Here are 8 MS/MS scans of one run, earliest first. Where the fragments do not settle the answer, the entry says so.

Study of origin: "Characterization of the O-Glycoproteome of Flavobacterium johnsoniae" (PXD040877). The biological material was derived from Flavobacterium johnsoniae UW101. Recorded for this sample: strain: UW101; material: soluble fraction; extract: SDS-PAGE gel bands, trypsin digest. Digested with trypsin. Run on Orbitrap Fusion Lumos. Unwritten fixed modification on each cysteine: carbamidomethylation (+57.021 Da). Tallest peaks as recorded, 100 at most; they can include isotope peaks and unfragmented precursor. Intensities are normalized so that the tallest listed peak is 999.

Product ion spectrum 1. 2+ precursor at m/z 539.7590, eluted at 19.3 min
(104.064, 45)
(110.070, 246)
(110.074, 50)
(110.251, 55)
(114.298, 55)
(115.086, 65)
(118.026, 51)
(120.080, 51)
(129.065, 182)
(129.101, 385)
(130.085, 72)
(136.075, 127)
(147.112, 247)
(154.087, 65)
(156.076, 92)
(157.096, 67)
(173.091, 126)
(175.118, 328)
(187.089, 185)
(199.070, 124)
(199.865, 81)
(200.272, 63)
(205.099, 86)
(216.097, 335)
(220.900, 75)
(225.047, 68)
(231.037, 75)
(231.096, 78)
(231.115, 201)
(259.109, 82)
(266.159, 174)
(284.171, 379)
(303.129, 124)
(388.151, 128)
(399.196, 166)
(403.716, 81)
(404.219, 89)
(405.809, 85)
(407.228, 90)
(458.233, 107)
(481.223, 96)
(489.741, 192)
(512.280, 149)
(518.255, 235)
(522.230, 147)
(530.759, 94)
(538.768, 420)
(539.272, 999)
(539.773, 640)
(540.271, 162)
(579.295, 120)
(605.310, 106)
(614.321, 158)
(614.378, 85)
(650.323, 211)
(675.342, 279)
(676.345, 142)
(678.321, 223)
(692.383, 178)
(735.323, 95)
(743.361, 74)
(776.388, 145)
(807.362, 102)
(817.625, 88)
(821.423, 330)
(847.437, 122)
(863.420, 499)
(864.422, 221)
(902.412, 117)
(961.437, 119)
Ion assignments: 147.11 y1, 284.17 y2, 399.20 y3, 512.28 y4, 675.34 y5, 776.39 y6, 863.42 y7, 216.10 b2, 303.13 b3, 129.10 y1-H2O, 130.09 y1-NH3, 266.16 y2-H2O, 199.07 b2-NH3, 530.76 precursor-H2O²⁺, 110.07 Imm-H, 136.08 Imm-Y, 676.35 y5 isotope, 864.42 y7 isotope
Candidates:
* TNSTYLDHK [confident]

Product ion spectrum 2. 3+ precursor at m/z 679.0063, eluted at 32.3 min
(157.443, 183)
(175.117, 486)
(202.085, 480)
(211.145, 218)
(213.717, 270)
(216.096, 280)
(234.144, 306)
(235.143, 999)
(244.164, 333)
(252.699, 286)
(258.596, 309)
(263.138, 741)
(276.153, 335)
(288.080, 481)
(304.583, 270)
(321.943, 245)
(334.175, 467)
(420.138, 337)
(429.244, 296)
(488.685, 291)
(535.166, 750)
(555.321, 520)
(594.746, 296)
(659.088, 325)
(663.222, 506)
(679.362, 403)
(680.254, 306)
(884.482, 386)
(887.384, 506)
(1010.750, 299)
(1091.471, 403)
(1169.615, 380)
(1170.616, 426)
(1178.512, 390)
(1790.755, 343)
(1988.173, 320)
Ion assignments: 234.14 y2, 555.32 y5, 884.48 y8, 1169.62 y11, 263.14 b2, 334.18 b3, 235.14 a2, 1170.62 y11 isotope
Candidates:
* VYAVM[Oxidation]NTAADVTDLHLASK [fairly confident]

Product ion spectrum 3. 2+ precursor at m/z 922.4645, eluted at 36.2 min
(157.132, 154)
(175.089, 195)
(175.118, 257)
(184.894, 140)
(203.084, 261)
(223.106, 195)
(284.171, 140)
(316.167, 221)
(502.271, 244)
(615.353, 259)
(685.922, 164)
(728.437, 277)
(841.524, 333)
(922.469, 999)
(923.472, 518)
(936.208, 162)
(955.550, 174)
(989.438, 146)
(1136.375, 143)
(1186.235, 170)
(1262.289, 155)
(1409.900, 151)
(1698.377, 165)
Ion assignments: 175.12 y1, 502.27 y4, 615.35 y5, 728.44 y6, 841.52 y7, 203.08 b2, 316.17 b3, 175.09 a2, 922.47 precursor²⁺
Candidates:
* MALENNSNELLLNVNR [fairly confident]

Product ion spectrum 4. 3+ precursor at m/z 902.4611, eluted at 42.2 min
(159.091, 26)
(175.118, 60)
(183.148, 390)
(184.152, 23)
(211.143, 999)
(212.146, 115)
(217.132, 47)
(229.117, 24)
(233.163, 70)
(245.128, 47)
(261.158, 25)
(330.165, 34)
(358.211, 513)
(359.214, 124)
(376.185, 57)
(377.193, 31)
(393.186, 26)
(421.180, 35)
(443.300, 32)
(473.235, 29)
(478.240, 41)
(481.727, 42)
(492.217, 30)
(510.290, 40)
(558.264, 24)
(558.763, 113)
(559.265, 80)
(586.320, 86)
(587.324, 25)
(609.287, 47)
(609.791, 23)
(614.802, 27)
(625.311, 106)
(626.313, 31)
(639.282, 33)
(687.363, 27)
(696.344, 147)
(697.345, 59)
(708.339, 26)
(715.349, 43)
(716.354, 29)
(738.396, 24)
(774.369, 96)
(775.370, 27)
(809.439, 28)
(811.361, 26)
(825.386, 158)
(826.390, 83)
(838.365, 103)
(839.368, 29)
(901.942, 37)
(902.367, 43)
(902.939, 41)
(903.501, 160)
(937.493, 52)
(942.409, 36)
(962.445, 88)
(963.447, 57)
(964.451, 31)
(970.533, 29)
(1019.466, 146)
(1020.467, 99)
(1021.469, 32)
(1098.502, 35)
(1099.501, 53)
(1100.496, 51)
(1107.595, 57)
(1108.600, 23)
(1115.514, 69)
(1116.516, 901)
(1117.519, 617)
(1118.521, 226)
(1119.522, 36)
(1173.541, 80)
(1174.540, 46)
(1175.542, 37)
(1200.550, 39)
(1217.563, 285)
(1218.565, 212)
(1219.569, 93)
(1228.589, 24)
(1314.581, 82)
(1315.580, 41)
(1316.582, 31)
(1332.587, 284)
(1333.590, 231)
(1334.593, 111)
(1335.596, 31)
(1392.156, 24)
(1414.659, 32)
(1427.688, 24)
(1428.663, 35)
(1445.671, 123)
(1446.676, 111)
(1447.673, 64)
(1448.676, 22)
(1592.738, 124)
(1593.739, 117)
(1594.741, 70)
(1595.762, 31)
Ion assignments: 510.29 y4, 625.31 y5, 738.40 y6, 809.44 y7, 937.49 y9, 1107.60 y11, 715.35 b6, 1115.51 b11, 558.26 b11²⁺, 1228.59 b12, 614.80 b12²⁺, 1414.66 b14, 825.39 b8-H2O, 1098.50 b11-NH3, 626.31 y5 isotope, 716.35 b6 isotope, 826.39 b8-H2O isotope, 1108.60 y11 isotope
Candidates:
* APNRFEAGTGNIADAIGLGAAIDYVTK [fairly confident]

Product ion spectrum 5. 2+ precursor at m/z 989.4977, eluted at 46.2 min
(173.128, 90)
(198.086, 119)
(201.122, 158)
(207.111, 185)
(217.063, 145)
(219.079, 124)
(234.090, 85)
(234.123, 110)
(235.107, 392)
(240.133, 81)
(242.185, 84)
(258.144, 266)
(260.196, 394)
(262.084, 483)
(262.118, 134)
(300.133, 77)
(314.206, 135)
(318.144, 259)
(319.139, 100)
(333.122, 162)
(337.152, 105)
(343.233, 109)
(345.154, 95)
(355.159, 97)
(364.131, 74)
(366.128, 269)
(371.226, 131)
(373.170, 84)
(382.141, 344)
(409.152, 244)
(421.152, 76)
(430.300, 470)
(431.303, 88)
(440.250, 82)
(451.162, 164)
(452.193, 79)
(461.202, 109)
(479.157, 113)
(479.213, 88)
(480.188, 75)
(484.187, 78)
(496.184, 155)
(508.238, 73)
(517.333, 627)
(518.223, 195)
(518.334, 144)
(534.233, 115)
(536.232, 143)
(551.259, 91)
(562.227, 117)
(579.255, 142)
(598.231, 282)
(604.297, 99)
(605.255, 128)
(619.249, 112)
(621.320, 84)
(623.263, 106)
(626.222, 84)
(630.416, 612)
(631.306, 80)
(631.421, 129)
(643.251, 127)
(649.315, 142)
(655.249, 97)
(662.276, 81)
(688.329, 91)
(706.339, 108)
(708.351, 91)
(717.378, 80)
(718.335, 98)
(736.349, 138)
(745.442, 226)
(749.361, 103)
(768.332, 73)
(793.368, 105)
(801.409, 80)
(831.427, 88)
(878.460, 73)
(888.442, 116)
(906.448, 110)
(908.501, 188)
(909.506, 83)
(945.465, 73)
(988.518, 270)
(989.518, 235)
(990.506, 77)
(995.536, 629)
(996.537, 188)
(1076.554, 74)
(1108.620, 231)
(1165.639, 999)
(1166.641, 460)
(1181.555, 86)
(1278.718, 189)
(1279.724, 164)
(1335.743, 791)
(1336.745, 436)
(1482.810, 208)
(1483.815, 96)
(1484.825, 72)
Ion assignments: 260.20 y2, 430.30 y4, 517.33 y5, 630.42 y6, 745.44 y7, 908.50 y8, 995.54 y9, 1108.62 y10, 1165.64 y11, 1278.72 y12, 1335.74 y13, 1482.81 y14, 235.11 b2, 382.14 b3, 496.18 b4, 643.25 b5, 242.19 y2-H2O, 318.14 b3-CH4SO, 364.13 b3-H2O, 479.16 b4-NH3, 579.26 b5-CH4SO, 626.22 b5-NH3, 749.36 b7-CH4SO, 207.11 a2, 173.13 int LS-CO, 201.12 int LS, 219.08 int AM[Oxidation], 234.09 int M[Oxidation]N-CO, 234.12 int NF-CO, 240.13 int GLS-H2O, 258.14 int GLS, 262.08 int M[Oxidation]N, 262.12 int NF, 319.14 int NFG, 333.12 int AM[Oxidation]N, 366.13 int SYD, 371.23 int LGLS, 373.17 int DLSG, 409.15 int M[Oxidation]NF, 479.21 int LSYD, 480.19 int AM[Oxidation]NF, 431.30 y4 isotope, 518.33 y5 isotope, 631.42 y6 isotope, 909.51 y8 isotope, 996.54 y9 isotope, 1166.64 y11 isotope, 1279.72 y12 isotope, 1336.75 y13 isotope, 1483.82 y14 isotope, 1484.83 y14 2nd isotope
Candidates:
* YAM[Oxidation]NFGLGLSYDLSGILK [confident]

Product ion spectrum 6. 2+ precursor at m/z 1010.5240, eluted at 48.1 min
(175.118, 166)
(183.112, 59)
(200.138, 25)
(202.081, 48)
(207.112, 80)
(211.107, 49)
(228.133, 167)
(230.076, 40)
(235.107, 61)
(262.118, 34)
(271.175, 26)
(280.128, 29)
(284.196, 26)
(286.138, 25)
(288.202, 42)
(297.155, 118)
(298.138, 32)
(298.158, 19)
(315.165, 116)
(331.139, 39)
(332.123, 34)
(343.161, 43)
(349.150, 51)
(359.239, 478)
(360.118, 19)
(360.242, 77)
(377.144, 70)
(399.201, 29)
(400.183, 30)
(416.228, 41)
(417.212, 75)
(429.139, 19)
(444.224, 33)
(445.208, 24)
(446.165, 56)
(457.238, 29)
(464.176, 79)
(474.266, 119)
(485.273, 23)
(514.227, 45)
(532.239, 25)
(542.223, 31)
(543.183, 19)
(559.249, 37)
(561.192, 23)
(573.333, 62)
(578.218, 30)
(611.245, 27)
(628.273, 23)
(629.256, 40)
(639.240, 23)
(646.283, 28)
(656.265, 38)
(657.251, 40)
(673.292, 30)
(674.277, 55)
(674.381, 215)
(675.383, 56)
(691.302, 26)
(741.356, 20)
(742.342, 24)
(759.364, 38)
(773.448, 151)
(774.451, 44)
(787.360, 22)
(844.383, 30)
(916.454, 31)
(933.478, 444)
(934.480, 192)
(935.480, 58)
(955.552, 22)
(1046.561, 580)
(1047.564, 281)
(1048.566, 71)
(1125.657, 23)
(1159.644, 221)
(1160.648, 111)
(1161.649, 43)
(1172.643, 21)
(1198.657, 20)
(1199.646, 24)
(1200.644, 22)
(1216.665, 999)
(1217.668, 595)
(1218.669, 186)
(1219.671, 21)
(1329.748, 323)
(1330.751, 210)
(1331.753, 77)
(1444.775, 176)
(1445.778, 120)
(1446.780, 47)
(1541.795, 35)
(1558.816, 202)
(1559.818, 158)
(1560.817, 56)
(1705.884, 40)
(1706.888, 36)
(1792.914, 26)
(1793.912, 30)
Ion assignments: 175.12 y1, 288.20 y2, 359.24 y3, 474.27 y4, 573.33 y5, 674.38 y6, 773.45 y7, 933.48 y8, 1046.56 y9, 1159.64 y10, 1216.67 y11, 1329.75 y12, 1444.78 y13, 1558.82 y14, 1705.88 y15, 1792.91 y16, 228.13 b2, 315.17 b3, 691.30 b6, 271.18 y2-NH3, 457.24 y4-NH3, 916.45 y8-NH3, 1198.66 y11-H2O, 1199.65 y11-NH3, 1541.80 y14-NH3, 211.11 b2-NH3, 297.16 b3-H2O, 298.14 b3-NH3, 444.22 b4-H2O, 445.21 b4-NH3, 559.25 b5-NH3, 673.29 b6-H2O, 674.28 b6-NH3, 787.36 b7-NH3, 844.38 b8-NH3, 200.14 a2, 202.08 int NS, 207.11 int SF-CO, 230.08 int ND, 235.11 int SF, 262.12 int FN, 284.20 int LGL, 286.14 int DLG, 331.14 int NSF-H2O, 343.16 int NDL, 349.15 int NSF, 377.14 int FND, 400.18 int NDLG, 464.18 int SFND, 298.16 b3-H2O isotope, 360.24 y3 isotope, 675.38 y6 isotope, 774.45 y7 isotope, 934.48 y8 isotope, 935.48 y8 2nd isotope, 1047.56 y9 isotope, 1048.57 y9 2nd isotope, 1160.65 y10 isotope, 1161.65 y10 2nd isotope, 1200.64 y11-NH3 isotope, 1217.67 y11 isotope, 1218.67 y11 2nd isotope, 1219.67 y11 3rd isotope, 1330.75 y12 isotope, 1331.75 y12 2nd isotope, 1445.78 y13 isotope, 1446.78 y13 2nd isotope, 1559.82 y14 isotope, 1560.82 y14 2nd isotope, 1706.89 y15 isotope, 1793.91 y16 isotope
Candidates:
* LNSFNDLGLLCVTVDALR [confident]

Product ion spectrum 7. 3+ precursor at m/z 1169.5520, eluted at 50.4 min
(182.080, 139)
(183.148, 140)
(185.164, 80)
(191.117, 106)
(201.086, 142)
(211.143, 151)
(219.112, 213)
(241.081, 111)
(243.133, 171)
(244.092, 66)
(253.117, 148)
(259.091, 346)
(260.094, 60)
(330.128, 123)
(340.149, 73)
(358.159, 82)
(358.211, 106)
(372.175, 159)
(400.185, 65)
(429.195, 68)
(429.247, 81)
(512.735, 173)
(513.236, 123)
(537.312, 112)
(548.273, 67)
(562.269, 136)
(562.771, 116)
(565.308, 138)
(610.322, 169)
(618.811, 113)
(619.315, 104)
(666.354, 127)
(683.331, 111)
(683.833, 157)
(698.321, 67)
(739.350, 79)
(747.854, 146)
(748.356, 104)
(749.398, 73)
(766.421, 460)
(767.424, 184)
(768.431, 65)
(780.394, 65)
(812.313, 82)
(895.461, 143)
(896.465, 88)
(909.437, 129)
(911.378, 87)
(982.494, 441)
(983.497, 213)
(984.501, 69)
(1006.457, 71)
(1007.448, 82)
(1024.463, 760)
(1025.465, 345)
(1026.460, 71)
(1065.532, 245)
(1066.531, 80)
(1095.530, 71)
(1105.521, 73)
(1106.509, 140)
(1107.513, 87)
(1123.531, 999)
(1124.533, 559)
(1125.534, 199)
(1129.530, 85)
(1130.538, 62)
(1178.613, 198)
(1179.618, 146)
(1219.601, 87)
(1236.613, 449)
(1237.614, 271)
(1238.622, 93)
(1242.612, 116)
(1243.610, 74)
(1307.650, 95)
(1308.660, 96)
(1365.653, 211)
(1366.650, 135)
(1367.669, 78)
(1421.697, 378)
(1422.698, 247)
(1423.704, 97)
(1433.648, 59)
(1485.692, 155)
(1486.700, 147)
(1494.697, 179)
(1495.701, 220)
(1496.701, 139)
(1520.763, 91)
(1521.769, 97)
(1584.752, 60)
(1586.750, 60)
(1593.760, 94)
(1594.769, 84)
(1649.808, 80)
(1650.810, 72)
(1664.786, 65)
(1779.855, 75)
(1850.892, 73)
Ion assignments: 182.08 y1, 253.12 y2, 400.19 y3, 610.32 y5, 766.42 y6, 895.46 y7, 982.49 y8, 1129.53 y9, 1242.61 y10, 1485.69 y12, 1584.75 y13, 565.31 b5, 666.35 b6, 780.39 b7, 909.44 b8, 1024.46 b9, 512.74 b9²⁺, 1123.53 b10, 562.27 b10²⁺, 1236.61 b11, 618.81 b11²⁺, 1365.65 b12, 683.33 b12²⁺, 1494.70 b13, 747.85 b13²⁺, 1593.76 b14, 749.40 y6-NH3, 1065.53 y9-CH4SO, 1178.61 y10-CH4SO, 1307.65 y11-CH4SO, 1421.70 y12-CH4SO, 1520.76 y13-CH4SO, 1649.81 y14-CH4SO, 1006.46 b9-H2O, 1105.52 b10-H2O, 1106.51 b10-NH3, 185.16 a2, 537.31 a5, 1095.53 a10, 183.15 int PI-CO, 191.12 int FA-CO, 201.09 int AE, 211.14 int PI, 219.11 int FA, 241.08 int EE-H2O, 243.13 int IE, 244.09 int NE, 259.09 int EE, 330.13 int AEE, 340.15 int EEV-H2O, 358.16 int EEV, 358.21 int PIF, 372.18 int IEE, 429.20 int EEVA, 429.25 int PIFA, 260.09 int EE isotope, 513.24 b9²⁺ isotope, 562.77 b10²⁺ isotope, 619.32 b11²⁺ isotope, 683.83 b12²⁺ isotope, 748.36 b13²⁺ isotope, 767.42 y6 isotope, 768.43 y6 2nd isotope, 896.47 y7 isotope, 983.50 y8 isotope, 984.50 y8 2nd isotope, 1025.47 b9 isotope, 1026.46 b9 2nd isotope, 1066.53 y9-CH4SO isotope, 1107.51 b10-NH3 isotope, 1124.53 b10 isotope, 1125.53 b10 2nd isotope, 1130.54 y9 isotope, 1179.62 y10-CH4SO isotope, 1237.61 b11 isotope, 1238.62 b11 2nd isotope, 1243.61 y10 isotope, 1308.66 y11-CH4SO isotope, 1366.65 b12 isotope, 1422.70 y12-CH4SO isotope, 1423.70 y12-CH4SO 2nd isotope, 1486.70 y12 isotope, 1495.70 b13 isotope, 1496.70 b13 2nd isotope, 1521.77 y13-CH4SO isotope, 1594.77 b14 isotope, 1650.81 y14-CH4SO isotope
Candidates:
* VLTNHTNEDVIEEVAEEVNELM[Oxidation]SERPIFAY [confident]

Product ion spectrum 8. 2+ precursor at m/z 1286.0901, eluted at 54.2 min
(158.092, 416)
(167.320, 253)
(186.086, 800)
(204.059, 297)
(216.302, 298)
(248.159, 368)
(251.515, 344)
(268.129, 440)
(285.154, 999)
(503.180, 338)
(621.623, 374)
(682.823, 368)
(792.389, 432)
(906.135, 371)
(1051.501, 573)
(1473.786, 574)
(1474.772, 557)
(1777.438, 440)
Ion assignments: 248.16 y2, 792.39 y7, 1051.50 y10, 186.09 b2, 285.15 b3, 268.13 b3-NH3, 158.09 a2
Candidates:
* NAVEEDQIDFVIM[Oxidation]GTTGVSDWTK [tentative]